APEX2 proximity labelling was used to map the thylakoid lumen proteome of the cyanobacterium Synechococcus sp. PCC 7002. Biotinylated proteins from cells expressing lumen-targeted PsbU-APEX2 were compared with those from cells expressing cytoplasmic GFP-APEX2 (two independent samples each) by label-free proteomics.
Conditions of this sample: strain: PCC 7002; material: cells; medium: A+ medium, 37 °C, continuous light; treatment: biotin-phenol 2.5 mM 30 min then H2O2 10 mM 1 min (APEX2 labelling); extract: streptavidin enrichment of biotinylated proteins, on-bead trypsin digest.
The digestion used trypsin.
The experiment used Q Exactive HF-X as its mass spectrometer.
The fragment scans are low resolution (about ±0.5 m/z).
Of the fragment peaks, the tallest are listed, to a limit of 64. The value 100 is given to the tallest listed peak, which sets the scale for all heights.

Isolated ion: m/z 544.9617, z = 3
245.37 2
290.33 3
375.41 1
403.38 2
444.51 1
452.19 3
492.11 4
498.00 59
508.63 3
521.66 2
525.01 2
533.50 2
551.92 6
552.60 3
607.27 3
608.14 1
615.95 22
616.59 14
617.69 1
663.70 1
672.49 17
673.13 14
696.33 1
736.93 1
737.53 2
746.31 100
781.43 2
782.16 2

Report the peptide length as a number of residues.
Number of residues: 15.

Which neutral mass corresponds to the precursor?
Neutral mass: 1631.863 Da; formula: (m/z − 1.00728) × 3.

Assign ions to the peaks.
452.19  y8++
508.63  y9++
551.92  y10++
615.95  y11++
672.49  y12++
498.00  y13+++
290.33  b3
403.38  b4
746.31  y13++ or y7

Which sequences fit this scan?
1) AAFLQSIRDDGQLAK, 99%

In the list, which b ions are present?
b3 and b4.